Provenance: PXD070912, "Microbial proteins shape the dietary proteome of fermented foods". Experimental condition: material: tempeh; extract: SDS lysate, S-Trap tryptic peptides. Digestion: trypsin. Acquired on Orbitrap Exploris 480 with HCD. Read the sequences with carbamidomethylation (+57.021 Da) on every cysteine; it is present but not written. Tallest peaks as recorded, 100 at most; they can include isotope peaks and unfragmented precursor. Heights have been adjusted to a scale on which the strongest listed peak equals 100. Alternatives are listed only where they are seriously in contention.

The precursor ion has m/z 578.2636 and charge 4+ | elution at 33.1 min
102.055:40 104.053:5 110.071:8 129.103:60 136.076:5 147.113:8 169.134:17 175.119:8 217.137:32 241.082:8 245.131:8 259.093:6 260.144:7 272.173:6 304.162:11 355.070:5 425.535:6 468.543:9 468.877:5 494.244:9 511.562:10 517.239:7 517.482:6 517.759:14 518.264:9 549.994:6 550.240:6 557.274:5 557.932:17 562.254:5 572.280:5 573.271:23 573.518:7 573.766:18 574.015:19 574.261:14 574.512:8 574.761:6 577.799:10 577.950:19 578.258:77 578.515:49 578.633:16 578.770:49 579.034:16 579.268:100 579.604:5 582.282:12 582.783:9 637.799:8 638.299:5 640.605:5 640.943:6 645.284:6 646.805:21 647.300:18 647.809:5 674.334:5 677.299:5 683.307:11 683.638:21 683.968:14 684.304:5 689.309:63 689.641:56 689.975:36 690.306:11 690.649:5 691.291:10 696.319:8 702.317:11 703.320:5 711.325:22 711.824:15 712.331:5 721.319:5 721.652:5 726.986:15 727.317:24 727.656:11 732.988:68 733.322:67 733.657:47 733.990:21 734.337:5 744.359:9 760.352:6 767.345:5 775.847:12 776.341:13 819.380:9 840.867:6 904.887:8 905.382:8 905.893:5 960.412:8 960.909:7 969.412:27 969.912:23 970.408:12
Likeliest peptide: IMKEEEEEEESKKEEEER 0.99
Molecular formula: C93H152N24O42S; Theoretical neutral mass: 2309.0217 Da; Share of listed intensity explained: 49%; Cleavages seen: 14 of 17; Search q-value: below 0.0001; Observed mass: 2309.025 Da; Order taken from the database: S11-K12
What each peak is:
y1	175.119
y2	304.162
y4	562.254
y5	691.291
y6	819.380
y8^2+	517.759
y9^2+	582.282
y10^2+	646.805
y11^2+	711.325
y12^2+	775.847
y14^2+	904.887
y15^2+	969.412
y16^3+	689.309
y17^3+	732.988
y17^4+	549.994
b2	245.131
b6	760.352
y9-18^2+	573.271
y10-18^2+	637.799
y11-18^2+	702.317
y15-18^2+	960.412
a2	217.137
internal EE-18	241.082
internal EE	259.093
internal MK	260.144
immonium E	102.055
immonium M	104.053
y8^2+ isotope	518.264
y17^4+ isotope	550.240
y9^2+ isotope	582.783
y10-18^2+ isotope	638.299
y16^3+ isotope	689.641
y16^3+ 2nd isotope	689.975
y16^3+ 3rd isotope	690.306
y11^2+ isotope	711.824
y11^2+ 2nd isotope	712.331
y17^3+ isotope	733.322
y17^3+ 2nd isotope	733.657
y17^3+ 3rd isotope	733.990
y14^2+ isotope	905.382
y15-18^2+ isotope	960.909
y15^2+ isotope	969.912
y15^2+ 2nd isotope	970.408